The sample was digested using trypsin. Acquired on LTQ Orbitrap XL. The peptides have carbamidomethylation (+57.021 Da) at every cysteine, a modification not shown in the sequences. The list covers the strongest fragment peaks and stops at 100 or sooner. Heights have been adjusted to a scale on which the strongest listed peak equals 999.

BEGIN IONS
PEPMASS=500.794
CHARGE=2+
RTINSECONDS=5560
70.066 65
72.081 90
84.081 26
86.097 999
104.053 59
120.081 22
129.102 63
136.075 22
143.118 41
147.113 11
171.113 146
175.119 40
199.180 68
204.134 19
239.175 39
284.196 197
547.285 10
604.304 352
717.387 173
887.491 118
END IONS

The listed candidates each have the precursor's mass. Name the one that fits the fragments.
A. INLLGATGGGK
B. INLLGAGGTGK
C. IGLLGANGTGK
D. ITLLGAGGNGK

The answer is C, IGLLGANGTGK.

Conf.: 0.99
Peak labels:
immonium K-NH3	84.081
immonium L/I	86.097
y1-H2O	129.102
a2	143.118
y1	147.113
b2	171.113
y2	204.134
b3	284.196
y6	547.285
y7	604.304
y8	717.387
y10	887.491